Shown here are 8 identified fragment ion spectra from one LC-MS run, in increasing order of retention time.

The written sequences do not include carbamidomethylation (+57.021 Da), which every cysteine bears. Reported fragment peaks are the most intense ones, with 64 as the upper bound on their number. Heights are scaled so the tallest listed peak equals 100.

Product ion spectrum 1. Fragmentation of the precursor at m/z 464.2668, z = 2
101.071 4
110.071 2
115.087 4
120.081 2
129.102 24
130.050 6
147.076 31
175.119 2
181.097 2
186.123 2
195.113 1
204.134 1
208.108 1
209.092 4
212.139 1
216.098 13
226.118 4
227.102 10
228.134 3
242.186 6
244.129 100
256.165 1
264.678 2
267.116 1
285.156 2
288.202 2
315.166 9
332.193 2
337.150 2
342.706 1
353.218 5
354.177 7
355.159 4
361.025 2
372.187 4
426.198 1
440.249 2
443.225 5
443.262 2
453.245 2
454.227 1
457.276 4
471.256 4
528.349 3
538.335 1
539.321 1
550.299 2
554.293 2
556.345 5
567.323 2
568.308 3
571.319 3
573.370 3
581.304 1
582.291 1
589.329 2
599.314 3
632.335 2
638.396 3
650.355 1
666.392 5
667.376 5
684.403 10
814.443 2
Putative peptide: LKSQVQPQ (99%)
Peak assignments: 147.08 y1, 244.13 y2, 372.19 y3, 471.26 y4, 599.31 y5, 814.44 y7, 242.19 b2, 457.28 b4, 556.35 b5, 684.40 b6, 342.71 b6++, 130.05 y1-NH3, 226.12 y2-H2O, 227.10 y2-NH3, 354.18 y3-H2O, 355.16 y3-NH3, 453.25 y4-H2O, 454.23 y4-NH3, 582.29 y5-NH3, 440.25 b4-NH3, 538.34 b5-H2O, 539.32 b5-NH3, 666.39 b6-H2O, 667.38 b6-NH3, 528.35 a5, 216.10 int. SQ, 228.13 int. QV, 315.17 int. SQV, 443.23 int. SQVQ, 443.26 int. KSQV, 101.07 imm(Q)

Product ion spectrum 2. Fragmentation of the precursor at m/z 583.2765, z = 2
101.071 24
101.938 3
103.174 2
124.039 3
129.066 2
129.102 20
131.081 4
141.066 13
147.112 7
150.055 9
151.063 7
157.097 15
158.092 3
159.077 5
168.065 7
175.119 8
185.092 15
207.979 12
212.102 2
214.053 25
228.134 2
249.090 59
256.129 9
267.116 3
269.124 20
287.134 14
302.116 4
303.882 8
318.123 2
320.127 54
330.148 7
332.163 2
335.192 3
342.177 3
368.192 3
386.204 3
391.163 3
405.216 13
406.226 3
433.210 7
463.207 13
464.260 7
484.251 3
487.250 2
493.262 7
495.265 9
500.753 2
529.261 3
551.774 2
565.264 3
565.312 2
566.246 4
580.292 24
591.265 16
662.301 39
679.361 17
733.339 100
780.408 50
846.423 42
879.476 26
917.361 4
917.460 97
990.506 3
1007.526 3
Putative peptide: TM(ox)AIAAQGACR (99%)
Peak assignments: 175.12 y1, 463.21 y4, 591.27 y5, 662.30 y6, 733.34 y7, 846.42 y8, 917.46 y9, 249.09 b2, 320.13 b3, 433.21 b4, 158.09 y1-NH3, 318.12 y2-NH3, 185.09 b2-CH4SO, 256.13 b3-CH4SO, 302.12 b3-H2O, 405.22 a4, 129.07 int. GA, 332.16 int. M(ox)AI, 101.07 imm(Q)

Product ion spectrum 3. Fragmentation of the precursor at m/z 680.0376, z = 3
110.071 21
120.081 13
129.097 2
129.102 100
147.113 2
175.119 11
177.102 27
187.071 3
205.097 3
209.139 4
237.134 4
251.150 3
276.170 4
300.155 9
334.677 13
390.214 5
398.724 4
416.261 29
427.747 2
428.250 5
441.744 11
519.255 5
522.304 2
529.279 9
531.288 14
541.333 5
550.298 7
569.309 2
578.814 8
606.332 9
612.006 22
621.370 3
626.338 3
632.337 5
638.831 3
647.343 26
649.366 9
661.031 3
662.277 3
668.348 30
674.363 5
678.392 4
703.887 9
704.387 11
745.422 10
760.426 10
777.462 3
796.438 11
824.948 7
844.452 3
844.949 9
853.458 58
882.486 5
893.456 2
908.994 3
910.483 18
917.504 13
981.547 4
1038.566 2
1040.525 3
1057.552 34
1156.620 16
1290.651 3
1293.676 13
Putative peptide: GFKGELIHVFNKHDGALR (99%)
Peak assignments: 175.12 y1, 416.26 y4, 531.29 y5, 668.35 y6, 334.68 y6++, 796.44 y7, 398.72 y7++, 910.48 y8, 1057.55 y9, 529.28 y9++, 1156.62 y10, 578.81 y10++, 1293.68 y11, 647.34 y11++, 703.89 y12++, 760.43 y13++, 824.95 y14++, 853.46 y15++, 569.31 y15+++, 917.50 y16++, 612.01 y16+++, 661.03 y17+++, 205.10 b2, 390.21 b4, 519.26 b5, 632.34 b6, 745.42 b7, 882.49 b8, 441.74 b8++, 981.55 b9, 893.46 y8-NH3, 1040.53 y9-NH3, 638.83 y11-NH3++, 844.45 y15-H2O++, 844.95 y15-NH3++, 908.99 y16-NH3++, 177.10 a2, 674.36 p-NH3+++, 187.07 int. GE, 209.14 int. HV-CO, 237.13 int. HV, 251.15 int. IH, 276.17 int. FK, 300.16 int. GEL, 428.25 int. KGEL, 110.07 imm(H), 120.08 imm(F), 704.39 y12++ 13C

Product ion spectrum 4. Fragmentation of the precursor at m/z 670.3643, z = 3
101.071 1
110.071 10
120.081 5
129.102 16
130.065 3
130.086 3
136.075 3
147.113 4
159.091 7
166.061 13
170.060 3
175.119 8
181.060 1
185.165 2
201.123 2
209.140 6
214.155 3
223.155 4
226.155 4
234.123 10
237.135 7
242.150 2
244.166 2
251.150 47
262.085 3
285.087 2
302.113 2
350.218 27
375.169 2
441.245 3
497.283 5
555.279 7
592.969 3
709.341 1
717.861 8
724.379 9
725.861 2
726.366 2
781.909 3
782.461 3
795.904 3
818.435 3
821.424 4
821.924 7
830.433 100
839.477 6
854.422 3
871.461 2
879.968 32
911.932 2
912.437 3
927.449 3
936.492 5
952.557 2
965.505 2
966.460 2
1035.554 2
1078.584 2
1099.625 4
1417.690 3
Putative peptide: IHVPKPLDRNDGTFLMR (90%)
Peak assignments: 175.12 y1, 724.38 y6, 555.28 y9++, 717.86 y12++, 781.91 y13++, 830.43 y14++, 879.97 y15++, 251.15 b2, 350.22 b3, 1417.69 y12-NH3, 709.34 y12-NH3++, 821.42 y14-H2O++, 821.92 y14-NH3++, 871.46 y15-NH3++, 223.16 a2, 209.14 int. HV-CO, 226.16 int. PK, 237.14 int. HV, 110.07 imm(H), 120.08 imm(F)

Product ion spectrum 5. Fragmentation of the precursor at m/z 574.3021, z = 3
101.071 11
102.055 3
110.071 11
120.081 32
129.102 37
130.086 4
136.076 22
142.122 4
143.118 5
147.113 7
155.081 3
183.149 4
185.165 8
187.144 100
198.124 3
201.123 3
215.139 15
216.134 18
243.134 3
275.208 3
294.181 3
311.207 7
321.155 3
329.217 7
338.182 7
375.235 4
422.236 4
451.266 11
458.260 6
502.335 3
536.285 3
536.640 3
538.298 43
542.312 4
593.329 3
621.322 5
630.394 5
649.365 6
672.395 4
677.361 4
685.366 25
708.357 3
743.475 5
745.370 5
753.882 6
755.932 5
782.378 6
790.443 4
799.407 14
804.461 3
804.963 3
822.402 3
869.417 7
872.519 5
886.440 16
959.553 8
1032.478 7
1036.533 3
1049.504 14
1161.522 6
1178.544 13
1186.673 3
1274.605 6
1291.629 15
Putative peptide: TISKLEYSNFSIRY (99%)
Peak assignments: 338.18 y2, 451.27 y3, 538.30 y4, 685.37 y5, 799.41 y6, 886.44 y7, 1049.50 y8, 1178.54 y9, 1291.63 y10, 753.88 y12++, 215.14 b2, 672.40 b6, 1036.53 b9, 321.16 y2-NH3, 782.38 y6-NH3, 869.42 y7-NH3, 1032.48 y8-NH3, 1161.52 y9-NH3, 1274.61 y10-NH3, 745.37 y12-NH3++, 187.14 a2, 198.12 int. SK-H2O, 201.12 int. IS, 216.13 int. SK, 243.13 int. LE, 311.21 int. ISK-H2O, 329.22 int. ISK, 458.26 int. SKLE, 102.06 imm(E), 120.08 imm(F), 136.08 imm(Y)

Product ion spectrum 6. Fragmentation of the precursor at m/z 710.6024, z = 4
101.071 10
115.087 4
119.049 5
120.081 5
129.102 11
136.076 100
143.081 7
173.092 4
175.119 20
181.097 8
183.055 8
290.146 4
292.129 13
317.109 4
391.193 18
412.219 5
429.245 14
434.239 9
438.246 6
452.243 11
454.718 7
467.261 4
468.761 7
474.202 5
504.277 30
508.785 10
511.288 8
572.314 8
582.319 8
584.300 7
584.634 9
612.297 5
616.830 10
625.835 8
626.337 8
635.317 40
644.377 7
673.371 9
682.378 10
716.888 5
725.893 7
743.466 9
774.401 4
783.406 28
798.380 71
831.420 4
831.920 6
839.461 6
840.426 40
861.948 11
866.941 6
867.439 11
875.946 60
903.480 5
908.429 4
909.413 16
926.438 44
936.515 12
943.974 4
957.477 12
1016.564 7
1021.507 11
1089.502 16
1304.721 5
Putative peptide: KRSEAPPHIFSISDNAYQYMLTDR (99%)
Peak assignments: 175.12 y1, 290.15 y2, 391.19 y3, 504.28 y4, 635.32 y5, 798.38 y6, 926.44 y7, 1089.50 y8, 572.31 b5, 903.48 b8, 452.24 b8++, 1016.56 b9, 508.79 b9++, 582.32 b10++, 625.84 b11++, 682.38 b12++, 725.89 b13++, 783.41 b14++, 840.43 b15++, 875.95 b16++, 584.30 b16+++, 957.48 b17++, 1021.51 b18++, 908.43 y7-H2O, 909.41 y7-NH3, 454.72 y7-H2O++, 616.83 b11-H2O++, 673.37 b12-H2O++, 716.89 b13-H2O++, 774.40 b14-H2O++, 831.42 b15-H2O++, 831.92 b15-NH3++, 866.94 b16-H2O++, 867.44 b16-NH3++, 292.13 int. YQ, 317.11 int. SDN, 101.07 imm(Q), 120.08 imm(F), 136.08 imm(Y), 584.63 b16+++ 13C, 626.34 b11++ 13C

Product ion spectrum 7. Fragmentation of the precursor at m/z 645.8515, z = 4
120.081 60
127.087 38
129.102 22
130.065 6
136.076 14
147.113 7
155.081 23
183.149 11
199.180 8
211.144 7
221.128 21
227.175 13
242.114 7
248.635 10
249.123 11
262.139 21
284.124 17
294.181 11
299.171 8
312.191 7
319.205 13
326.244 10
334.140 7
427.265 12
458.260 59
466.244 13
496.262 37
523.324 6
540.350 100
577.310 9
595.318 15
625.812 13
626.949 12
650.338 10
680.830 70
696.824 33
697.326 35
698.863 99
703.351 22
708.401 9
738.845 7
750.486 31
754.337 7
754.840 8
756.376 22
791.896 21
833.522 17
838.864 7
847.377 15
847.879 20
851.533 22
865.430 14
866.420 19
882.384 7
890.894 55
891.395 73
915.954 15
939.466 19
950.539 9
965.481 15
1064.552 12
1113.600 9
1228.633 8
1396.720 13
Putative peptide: KQGLLPLTFADPADYNKIHPVDK (99%)
Peak assignments: 147.11 y1, 262.14 y2, 458.26 y4, 595.32 y5, 708.40 y6, 950.54 y8, 1113.60 y9, 1228.63 y10, 650.34 y11++, 1396.72 y12, 698.86 y12++, 466.24 y12+++, 756.38 y13++, 791.90 y14++, 865.43 y15++, 915.95 y16++, 427.27 b4, 540.35 b5, 319.21 b6++, 750.49 b7, 851.53 b8, 129.10 y1-H2O, 577.31 y5-H2O, 120.08 b2-H2O++, 523.32 b5-NH3, 833.52 b8-H2O, 183.15 int. LP-CO, 199.18 int. LL-CO, 211.14 int. LP, 221.13 int. TF-CO, 227.18 int. LL, 249.12 int. TF, 284.12 int. ADP, 294.18 int. PLT-H2O, 299.17 int. QGL, 312.19 int. PLT, 334.14 int. FAD, 136.08 imm(Y)

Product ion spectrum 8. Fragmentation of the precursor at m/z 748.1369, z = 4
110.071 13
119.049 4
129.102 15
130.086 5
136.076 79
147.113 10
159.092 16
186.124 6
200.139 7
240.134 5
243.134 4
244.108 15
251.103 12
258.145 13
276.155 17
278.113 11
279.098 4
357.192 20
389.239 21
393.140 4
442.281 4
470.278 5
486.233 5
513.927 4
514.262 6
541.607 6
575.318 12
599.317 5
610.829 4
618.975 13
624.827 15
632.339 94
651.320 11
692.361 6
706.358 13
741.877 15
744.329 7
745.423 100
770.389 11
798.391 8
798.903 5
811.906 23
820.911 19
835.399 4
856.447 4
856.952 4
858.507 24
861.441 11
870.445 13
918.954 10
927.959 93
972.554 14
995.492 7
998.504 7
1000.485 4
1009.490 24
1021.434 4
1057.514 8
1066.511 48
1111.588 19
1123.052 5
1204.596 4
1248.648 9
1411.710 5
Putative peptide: GKQEAHFSLIHYAGTVDYNILGWLEK (99%)
Peak assignments: 147.11 y1, 276.16 y2, 389.24 y3, 575.32 y4, 632.34 y5, 745.42 y6, 858.51 y7, 972.55 y8, 186.12 b2, 514.26 b5, 651.32 b6, 798.39 b7, 998.50 b9, 1111.59 b10, 1248.65 b11, 624.83 b11++, 1411.71 b12, 706.36 b12++, 741.88 b13++, 770.39 b14++, 513.93 b14+++, 820.91 b15++, 870.45 b16++, 927.96 b17++, 618.98 b17+++, 1009.49 b18++, 1066.51 b19++, 1123.05 b20++, 129.10 y1-H2O, 130.09 y1-NH3, 258.15 y2-H2O, 811.91 b15-H2O++, 861.44 b16-H2O++, 918.95 b17-H2O++, 1000.49 b18-H2O++, 1057.51 b19-H2O++, 243.13 int. LE, 244.11 int. GW, 251.10 int. DY-CO, 278.11 int. YN, 279.10 int. DY, 357.19 int. LGW, 393.14 int. DYN, 470.28 int. ILGW, 486.23 int. GWLE, 110.07 imm(H), 136.08 imm(Y), 159.09 imm(W)

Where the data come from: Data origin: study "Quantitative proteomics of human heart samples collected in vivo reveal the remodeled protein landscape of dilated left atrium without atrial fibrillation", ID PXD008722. The specimen is from Homo sapiens. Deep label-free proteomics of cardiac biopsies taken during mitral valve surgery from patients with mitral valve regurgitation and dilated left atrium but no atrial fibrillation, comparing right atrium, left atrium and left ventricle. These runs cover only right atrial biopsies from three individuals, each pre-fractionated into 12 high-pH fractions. Recorded for this sample: material: right atrium biopsy; clinical group: mitral valve regurgitation; fraction: 5. Proteins were digested with trypsin. Peptides were fragmented with HCD and the spectra were recorded on Q Exactive.